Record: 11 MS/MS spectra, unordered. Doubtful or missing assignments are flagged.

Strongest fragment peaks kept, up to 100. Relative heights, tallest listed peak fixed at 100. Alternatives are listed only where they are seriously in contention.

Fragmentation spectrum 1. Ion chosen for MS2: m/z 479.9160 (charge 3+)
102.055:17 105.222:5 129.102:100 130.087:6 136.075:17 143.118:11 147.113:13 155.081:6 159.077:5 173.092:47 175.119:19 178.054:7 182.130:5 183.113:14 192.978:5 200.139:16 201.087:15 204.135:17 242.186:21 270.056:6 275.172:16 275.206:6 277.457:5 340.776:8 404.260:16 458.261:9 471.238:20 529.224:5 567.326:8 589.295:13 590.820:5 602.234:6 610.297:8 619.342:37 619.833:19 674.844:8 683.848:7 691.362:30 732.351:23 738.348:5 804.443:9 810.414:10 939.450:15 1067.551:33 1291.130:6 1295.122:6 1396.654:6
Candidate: AEGLKED(+57.02)AYTKR (favoured, 70%); else other (outside chance, 30%)
Annotated peaks:
mz,ion
175.119,y1
404.260,y3
567.326,y4
810.414,y6
939.450,y7
1067.551,y8
590.820,y9++
683.848,y11++
201.087,b2
674.844,y11-H2O++
173.092,a2
102.055,imm. E
136.075,imm. Y

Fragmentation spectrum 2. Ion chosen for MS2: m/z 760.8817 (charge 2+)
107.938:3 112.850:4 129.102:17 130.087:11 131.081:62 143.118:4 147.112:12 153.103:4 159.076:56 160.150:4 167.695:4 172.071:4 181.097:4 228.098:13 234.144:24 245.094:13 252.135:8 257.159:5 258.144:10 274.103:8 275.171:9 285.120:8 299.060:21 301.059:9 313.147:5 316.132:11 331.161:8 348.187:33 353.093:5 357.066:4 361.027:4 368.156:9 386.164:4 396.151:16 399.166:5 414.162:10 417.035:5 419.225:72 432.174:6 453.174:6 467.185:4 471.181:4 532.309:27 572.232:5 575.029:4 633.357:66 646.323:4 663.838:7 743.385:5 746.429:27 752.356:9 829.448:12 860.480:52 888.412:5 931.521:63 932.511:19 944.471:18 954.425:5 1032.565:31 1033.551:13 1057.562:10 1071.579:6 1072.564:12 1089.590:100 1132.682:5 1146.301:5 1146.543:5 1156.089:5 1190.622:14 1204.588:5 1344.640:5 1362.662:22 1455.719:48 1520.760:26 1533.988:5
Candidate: SASGT(+27.99)GTANLTIANSK (uncertain, 45%); else SAS(+27.99)GTGTANLTIANSK (uncertain, 40%)
Localization is not certain.
Annotated peaks (top candidate):
mz,ion
147.112,y1
234.144,y2
348.187,y3
419.225,y4
532.309,y5
633.357,y6
860.480,y8
931.521,y9
1032.565,y10
1089.590,y11
159.076,b2
432.174,b5
888.412,b10
129.102,y1-H2O
130.087,y1-NH3
331.161,y3-NH3
1071.579,y11-H2O
1072.564,y11-NH3
228.098,b3-H2O
285.120,b4-H2O
414.162,b5-H2O
471.181,b6-H2O
572.232,b7-H2O
131.081,a2
1520.760,precursor
274.103,int(SGT(+27.99))

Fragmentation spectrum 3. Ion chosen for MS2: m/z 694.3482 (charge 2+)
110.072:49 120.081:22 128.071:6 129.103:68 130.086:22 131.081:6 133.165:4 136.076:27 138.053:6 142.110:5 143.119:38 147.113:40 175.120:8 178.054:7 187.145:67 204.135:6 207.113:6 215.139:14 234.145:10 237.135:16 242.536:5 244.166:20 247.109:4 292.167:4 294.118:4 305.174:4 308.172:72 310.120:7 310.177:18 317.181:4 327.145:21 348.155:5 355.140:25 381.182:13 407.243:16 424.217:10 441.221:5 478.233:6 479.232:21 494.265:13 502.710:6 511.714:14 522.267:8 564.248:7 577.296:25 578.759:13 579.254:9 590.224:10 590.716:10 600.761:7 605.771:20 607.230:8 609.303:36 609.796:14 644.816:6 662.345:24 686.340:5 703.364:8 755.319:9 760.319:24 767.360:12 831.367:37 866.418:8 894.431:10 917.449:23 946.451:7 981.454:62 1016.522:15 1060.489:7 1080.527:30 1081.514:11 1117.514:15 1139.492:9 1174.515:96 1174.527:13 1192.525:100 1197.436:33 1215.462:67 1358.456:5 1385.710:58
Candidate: VAHVDVSE(+57.02)IM(+15.99)SK (favoured, 75%); else other (outside chance, 25%)
Annotated peaks:
mz,ion
147.113,y1
234.145,y2
381.182,y3
494.265,y4
767.360,y6
981.454,y8
1080.527,y9
644.816,y11++
308.172,b3
407.243,b4
522.267,b5
894.431,b8
129.103,y1-H2O
130.086,y1-NH3
317.181,y3-CH4SO
703.364,y6-CH4SO
1016.522,y9-CH4SO
143.119,a2
662.345,precursor-CH4SO++
110.072,imm. H

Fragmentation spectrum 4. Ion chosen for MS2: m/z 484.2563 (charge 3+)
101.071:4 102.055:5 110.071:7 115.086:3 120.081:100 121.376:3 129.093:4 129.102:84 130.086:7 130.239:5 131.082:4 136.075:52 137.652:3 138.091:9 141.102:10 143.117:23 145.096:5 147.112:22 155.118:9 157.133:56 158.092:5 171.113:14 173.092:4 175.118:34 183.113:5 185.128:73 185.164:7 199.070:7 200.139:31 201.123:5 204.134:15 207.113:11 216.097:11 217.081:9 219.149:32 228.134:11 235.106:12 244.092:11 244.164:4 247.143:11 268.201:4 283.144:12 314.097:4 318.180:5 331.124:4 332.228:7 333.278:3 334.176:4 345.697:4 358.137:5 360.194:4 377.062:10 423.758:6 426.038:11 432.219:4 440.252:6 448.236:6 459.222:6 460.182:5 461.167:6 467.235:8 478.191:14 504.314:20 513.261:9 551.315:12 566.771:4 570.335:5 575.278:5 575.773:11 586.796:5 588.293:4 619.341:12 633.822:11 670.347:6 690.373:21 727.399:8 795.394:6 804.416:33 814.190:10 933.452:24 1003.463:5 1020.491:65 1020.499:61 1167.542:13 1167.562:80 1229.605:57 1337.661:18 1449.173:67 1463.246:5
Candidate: IAVFSENADTAK(+57.02)K (favoured, 75%); else other (outside chance, 25%)
Annotated peaks:
mz,ion
147.112,y1
332.228,y2
504.314,y4
619.341,y5
690.373,y6
345.697,y6++
804.416,y7
933.452,y8
467.235,y8++
1020.499,y9
1167.562,y10
633.822,y11++
1337.661,y12
185.128,b2
129.102,y1-H2O
130.086,y1-NH3
1003.463,y9-NH3
575.278,y10-H2O++
575.773,y10-NH3++
157.133,a2
143.117,int(AV-CO)
145.096,int(TA-CO)
171.113,int(AV)
173.092,int(TA)
199.070,int(SE-H2O)
207.113,int(FS-CO)
216.097,int(EN-CO)
217.081,int(SE)
219.149,int(VF-CO)
235.106,int(FS)
244.092,int(EN)
247.143,int(VF)
318.180,int(AVF)
331.124,int(SEN)
334.176,int(VFS)
478.191,int(FSEN)
102.055,imm. E
120.081,imm. F

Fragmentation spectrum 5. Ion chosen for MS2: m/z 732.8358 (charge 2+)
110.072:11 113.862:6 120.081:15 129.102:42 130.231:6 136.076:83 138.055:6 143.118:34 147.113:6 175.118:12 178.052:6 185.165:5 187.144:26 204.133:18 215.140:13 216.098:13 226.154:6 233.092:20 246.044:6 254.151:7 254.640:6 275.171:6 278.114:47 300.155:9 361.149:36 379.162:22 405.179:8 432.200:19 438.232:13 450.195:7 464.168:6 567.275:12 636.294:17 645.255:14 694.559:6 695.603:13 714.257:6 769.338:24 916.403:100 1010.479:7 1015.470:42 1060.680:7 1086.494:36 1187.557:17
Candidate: none found

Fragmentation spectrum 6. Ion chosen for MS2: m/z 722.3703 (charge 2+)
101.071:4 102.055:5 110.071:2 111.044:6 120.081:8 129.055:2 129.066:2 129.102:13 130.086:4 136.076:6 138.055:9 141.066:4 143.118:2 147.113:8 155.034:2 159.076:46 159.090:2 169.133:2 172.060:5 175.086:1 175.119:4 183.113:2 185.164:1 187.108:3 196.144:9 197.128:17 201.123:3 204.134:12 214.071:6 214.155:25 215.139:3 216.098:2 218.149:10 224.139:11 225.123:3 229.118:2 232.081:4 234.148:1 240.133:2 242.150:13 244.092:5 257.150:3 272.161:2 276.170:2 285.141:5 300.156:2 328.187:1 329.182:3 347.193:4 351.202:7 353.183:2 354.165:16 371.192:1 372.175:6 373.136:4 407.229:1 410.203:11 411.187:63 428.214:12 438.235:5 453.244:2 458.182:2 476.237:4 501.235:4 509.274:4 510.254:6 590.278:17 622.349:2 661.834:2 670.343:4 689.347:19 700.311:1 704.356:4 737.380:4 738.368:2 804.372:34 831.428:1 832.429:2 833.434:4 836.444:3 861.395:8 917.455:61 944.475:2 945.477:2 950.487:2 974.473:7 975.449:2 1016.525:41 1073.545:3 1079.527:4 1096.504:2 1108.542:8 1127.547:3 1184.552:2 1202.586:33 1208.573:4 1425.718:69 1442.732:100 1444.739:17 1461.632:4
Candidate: QLE(+57.02)VLDVNEEAK (favoured, 75%); else other (outside chance, 25%)
Annotated peaks:
mz,ion
147.113,y1
218.149,y2
347.193,y3
476.237,y4
590.278,y5
689.347,y6
804.372,y7
917.455,y8
1016.525,y9
1202.586,y10
242.150,b2
428.214,b3
129.102,y1-H2O
130.086,y1-NH3
201.123,y2-NH3
329.182,y3-H2O
224.139,b2-H2O
225.123,b2-NH3
410.203,b3-H2O
411.187,b3-NH3
509.274,b4-H2O
510.254,b4-NH3
622.349,b5-H2O
737.380,b6-H2O
738.368,b6-NH3
836.444,b7-H2O
950.487,b8-H2O
1079.527,b9-H2O
1208.573,b10-H2O
101.071,a1
214.155,a2
216.098,int(NE-CO)
229.118,int(LD)
244.092,int(NE)
272.161,int(LE(+57.02)-CO)
300.156,int(LE(+57.02))
328.187,int(VLD)
373.136,int(NEE)
102.055,imm. E

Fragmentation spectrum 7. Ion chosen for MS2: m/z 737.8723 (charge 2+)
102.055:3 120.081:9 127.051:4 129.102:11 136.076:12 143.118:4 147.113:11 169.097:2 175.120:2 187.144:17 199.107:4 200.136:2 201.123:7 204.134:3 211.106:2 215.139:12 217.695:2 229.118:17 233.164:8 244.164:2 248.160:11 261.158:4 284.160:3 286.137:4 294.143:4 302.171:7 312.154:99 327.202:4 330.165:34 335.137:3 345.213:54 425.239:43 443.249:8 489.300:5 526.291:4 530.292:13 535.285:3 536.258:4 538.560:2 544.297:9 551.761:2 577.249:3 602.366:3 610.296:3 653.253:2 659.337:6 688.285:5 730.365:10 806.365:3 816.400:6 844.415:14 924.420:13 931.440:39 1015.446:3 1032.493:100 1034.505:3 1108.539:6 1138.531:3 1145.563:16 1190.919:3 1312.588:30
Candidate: (+27.99)-TVTITSNAEGQPTK (probable, 85%); else T(+27.99)VTITSNAEGQPTK (outside chance, 5%)
Localization is not certain.
Annotated peaks (top candidate):
mz,ion
147.113,y1
248.160,y2
345.213,y3
530.292,y5
659.337,y6
730.365,y7
844.415,y8
931.440,y9
1032.493,y10
229.118,b2
330.165,b3
443.249,b4
544.297,b5
129.102,y1-H2O
327.202,y3-H2O
211.106,b2-H2O
312.154,b3-H2O
425.239,b4-H2O
526.291,b5-H2O
102.055,a1
201.123,a2
302.171,a3
187.144,int(TI-CO)
199.107,int(PT)
215.139,int(TI)

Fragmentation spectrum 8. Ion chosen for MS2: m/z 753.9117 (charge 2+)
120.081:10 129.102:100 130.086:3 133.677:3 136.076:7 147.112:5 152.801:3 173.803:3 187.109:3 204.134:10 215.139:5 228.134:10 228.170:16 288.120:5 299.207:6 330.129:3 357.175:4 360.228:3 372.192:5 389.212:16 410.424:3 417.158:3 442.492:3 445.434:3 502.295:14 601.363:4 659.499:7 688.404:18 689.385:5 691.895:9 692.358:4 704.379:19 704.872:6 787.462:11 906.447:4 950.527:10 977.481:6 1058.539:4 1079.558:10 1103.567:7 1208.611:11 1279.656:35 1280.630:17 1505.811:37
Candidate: not identified

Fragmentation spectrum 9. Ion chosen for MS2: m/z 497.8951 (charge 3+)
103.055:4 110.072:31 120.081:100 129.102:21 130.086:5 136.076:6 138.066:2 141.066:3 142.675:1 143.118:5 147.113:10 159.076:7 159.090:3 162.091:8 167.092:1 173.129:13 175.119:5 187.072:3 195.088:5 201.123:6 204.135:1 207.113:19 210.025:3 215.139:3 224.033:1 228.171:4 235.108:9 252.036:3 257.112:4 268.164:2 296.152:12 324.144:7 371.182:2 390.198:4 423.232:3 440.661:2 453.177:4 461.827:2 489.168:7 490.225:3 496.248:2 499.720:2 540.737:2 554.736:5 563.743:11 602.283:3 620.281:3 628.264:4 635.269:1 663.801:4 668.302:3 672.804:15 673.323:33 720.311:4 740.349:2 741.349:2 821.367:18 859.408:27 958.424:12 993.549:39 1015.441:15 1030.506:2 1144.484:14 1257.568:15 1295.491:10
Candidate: FSIEGHTDNTGS(+27.99)AK (probable, 85%); else other (outside chance, 15%)
Annotated peaks:
mz,ion
147.113,y1
167.092,y3++
390.198,y4
720.311,y7
821.367,y8
958.424,y9
1015.441,y10
1144.484,y11
1257.568,y12
672.804,y13++
235.108,b2
129.102,y1-H2O
130.086,y1-NH3
201.123,y2-NH3
563.743,y11-H2O++
620.281,y12-H2O++
663.801,y13-H2O++
207.113,a2
141.066,int(TG-H2O)
159.076,int(TG)
187.072,int(EG)
195.088,int(GH)
110.072,imm. H
120.081,imm. F

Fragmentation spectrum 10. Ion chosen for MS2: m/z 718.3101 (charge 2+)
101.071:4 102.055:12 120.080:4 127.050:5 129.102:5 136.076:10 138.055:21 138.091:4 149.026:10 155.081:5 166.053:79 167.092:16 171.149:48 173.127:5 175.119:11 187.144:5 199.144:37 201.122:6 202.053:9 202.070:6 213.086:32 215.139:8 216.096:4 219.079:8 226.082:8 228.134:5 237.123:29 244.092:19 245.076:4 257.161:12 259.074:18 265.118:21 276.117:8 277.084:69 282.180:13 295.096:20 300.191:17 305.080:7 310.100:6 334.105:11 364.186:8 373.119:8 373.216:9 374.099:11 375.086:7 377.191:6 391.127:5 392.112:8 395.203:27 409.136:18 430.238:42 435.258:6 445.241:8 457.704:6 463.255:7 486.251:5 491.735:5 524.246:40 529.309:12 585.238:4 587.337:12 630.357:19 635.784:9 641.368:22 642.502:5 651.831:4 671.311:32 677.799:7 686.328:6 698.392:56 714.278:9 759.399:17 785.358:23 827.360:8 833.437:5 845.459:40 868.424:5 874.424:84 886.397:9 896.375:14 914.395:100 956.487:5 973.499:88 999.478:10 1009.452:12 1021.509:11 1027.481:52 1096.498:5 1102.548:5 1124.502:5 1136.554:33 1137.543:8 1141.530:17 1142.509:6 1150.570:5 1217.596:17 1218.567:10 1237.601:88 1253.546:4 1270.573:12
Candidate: SLH(+57.02)EFNELNEM(+15.99) (favoured, 65%); else (+57.02)-SLHEFNELNEM(+15.99) (outside chance, 10%); else other (outside chance, 25%)
Localization is not certain.
Annotated peaks (top candidate):
mz,ion
166.053,y1
295.096,y2
409.136,y3
201.122,b2
395.203,b3
524.246,b4
671.311,b5
785.358,b6
914.395,b7
457.704,b7++
1027.481,b8
1141.530,b9
1270.573,b10
635.784,b10++
277.084,y2-H2O
391.127,y3-H2O
392.112,y3-NH3
377.191,b3-H2O
896.375,b7-H2O
1124.502,b9-NH3
1253.546,b10-NH3
173.127,a2
585.238,int(H(+57.02)EFN)
102.055,imm. E
120.080,imm. F

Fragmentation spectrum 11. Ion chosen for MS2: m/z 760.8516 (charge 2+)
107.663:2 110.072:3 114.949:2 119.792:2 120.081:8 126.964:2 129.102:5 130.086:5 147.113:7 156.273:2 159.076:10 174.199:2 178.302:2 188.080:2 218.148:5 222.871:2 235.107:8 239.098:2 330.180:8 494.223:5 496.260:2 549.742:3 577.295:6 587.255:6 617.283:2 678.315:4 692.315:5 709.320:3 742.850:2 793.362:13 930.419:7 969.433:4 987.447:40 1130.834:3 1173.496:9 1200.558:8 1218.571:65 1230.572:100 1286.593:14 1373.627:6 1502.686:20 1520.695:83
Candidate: FSIE(+57.02)GHTDNTGSAK (favoured, 75%); else other (outside chance, 25%)
Annotated peaks:
mz,ion
147.113,y1
218.148,y2
577.295,y6
692.315,y7
793.362,y8
930.419,y9
987.447,y10
494.223,y10++
1173.496,y11
587.255,y11++
1286.593,y12
1373.627,y13
235.107,b2
129.102,y1-H2O
130.086,y1-NH3
969.433,y10-H2O
678.315,y13-H2O++
330.180,b3-H2O
1520.695,precursor
110.072,imm. H
120.081,imm. F

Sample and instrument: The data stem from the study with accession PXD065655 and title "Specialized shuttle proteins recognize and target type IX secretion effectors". Sample species: Flavobacterium johnsoniae. The sample was digested using trypsin. MS/MS acquired on Q Exactive Plus. Peaks come from MaxQuant's processed lists, in which most multiply charged fragments are given as 1+.